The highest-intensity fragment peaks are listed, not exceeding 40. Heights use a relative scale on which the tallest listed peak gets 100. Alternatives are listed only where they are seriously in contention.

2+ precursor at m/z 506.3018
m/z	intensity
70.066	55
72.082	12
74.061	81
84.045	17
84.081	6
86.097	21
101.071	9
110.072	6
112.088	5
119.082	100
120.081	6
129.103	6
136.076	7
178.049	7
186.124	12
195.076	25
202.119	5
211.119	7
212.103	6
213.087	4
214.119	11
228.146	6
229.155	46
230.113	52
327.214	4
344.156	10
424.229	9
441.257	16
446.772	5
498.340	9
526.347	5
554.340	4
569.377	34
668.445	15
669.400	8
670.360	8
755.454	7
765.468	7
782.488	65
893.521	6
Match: TQNVARLPI 0.99
Molecular formula: C44H78N14O13; Theoretical neutral mass: 1010.5873 Da; Share of listed intensity explained: 71%; Bonds covered: 6 of 8; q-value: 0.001; Precursor neutral mass: 1010.589 Da; Termini: one end was not made by the enzyme
Interpreted peaks: immonium P = 70.066, immonium V = 72.082, a1 = 74.061, immonium Q-NH3 = 84.045, immonium L/I = 86.097, immonium Q = 101.071, immonium R-NH3 = 112.088, int(NV-CO) = 186.124, a2 = 202.119, b2-H2O = 212.103, b2-NH3 = 213.087, int(NV) = 214.119, int(AR) = 228.146, y2 = 229.155, b2 = 230.113, int(VAR) = 327.214, b3 = 344.156, int(NVAR) = 441.257, y4 = 498.340, y5 = 569.377, y6 = 668.445, b6 = 670.360, y7-NH3 = 765.468, y7 = 782.488, y8-NH3 = 893.521

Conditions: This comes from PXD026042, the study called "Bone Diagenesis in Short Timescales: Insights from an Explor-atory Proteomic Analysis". Taxonomy: Rattus rattus. Sample details: material: limb bone; extract: acid-insoluble guanidine hydrochloride extract. Protein digestion was performed with trypsin. These spectra were measured on Q Exactive HF.